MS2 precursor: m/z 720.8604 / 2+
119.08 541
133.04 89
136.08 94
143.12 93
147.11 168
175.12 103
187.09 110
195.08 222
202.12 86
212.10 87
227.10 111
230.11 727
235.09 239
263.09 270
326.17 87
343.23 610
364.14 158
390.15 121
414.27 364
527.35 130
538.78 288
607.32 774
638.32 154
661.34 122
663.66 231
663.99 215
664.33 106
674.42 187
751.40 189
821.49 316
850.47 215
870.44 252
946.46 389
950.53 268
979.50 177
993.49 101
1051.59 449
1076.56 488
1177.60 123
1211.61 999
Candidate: TQC[Carbamidomethyl]TEFFLAPVK
Confidence: confident, 99%
Molecular formula: C66H101N15O19S | Theoretical neutral mass: 1439.7119 Da | Mass error: -3.9 ppm | Share of listed intensity explained: 45% | Backbone bonds with an ion: 9 of 11 | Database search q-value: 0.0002 | Protein: Synaptopodin-2 (SYNPO2, Q9UMS6) | Position in protein: 126-137 | Residues whose order the peaks leave open: T1-Q2, P10-V11
Fragment ions:
- 147.11: y1
- 343.23: y3
- 414.27: y4
- 527.35: y5
- 674.42: y6
- 821.49: y7
- 950.53: y8
- 1051.59: y9
- 1211.61: y10
- 230.11: b2
- 390.15: b3
- 661.34: y11-H2O 2+
- 212.10: b2-H2O
- 202.12: a2
- 133.04: immonium C(cam)
Probable second peptide in the scan: MMTPEVLAEAYGK/2 at m/z 720.35, with b2 263.09, b3 364.14, y6 638.32, y7 751.40, y8 850.47, y9 979.50, y10 1076.56

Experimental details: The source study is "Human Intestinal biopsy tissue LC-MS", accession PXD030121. The material is from Homo sapiens. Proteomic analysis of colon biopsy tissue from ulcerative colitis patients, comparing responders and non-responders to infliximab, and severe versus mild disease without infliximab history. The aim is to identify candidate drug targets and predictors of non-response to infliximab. Experimental condition: material: colon biopsy tissue; clinical group: severe ulcerative colitis; treatment: none (no infliximab history). The digest was prepared with trypsin. The instrument in this experiment was Orbitrap Exploris 480; ions were fragmented by HCD.